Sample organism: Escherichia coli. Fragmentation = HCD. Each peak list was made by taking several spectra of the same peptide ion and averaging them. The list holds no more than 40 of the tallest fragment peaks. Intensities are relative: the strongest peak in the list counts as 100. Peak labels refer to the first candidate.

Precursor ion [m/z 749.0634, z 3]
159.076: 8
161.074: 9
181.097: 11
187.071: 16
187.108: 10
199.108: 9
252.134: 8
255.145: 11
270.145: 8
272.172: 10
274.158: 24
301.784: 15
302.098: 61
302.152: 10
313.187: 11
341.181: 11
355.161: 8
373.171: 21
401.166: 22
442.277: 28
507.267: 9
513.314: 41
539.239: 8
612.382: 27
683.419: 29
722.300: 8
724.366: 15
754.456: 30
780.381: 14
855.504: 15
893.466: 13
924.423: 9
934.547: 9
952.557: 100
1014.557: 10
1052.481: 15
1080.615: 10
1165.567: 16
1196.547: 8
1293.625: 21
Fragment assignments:
272.172: y2 +PR
442.277: y4 +GL
513.314: y5 +A
612.382: y6 +V
683.419: y7 +A
754.456: y8 +A
855.504: y9 +T
952.557: y10 +P
1080.615: y11 +Q
187.071: b2 +AD
302.098: b3 +D
401.166: b4 +V
924.423: b8
1052.481: b9 +Q
1165.567: b10 +L
1293.625: b11 +Q
255.145: y2-NH3
934.547: y10-H2O
159.076: a2
373.171: a4
181.097: PT-H2O internal
199.108: PT internal
252.134: PTA-H2O internal
270.145: PTA internal
313.187: AAVA internal
341.181: PTAA internal
507.267: HQLQ internal
539.239: C(cam)LHQ internal
Putative peptide: ADDVIC(cam)LHQLQPTAAVAGLPR
Est. probability: 99%
Modified residues: carbamidomethylation on C6; Elemental formula: C97H161N29O30S; Calculated monoisotopic mass: 2244.1685 Da; Protein match: Isochorismate synthase MenF (menF, P38051)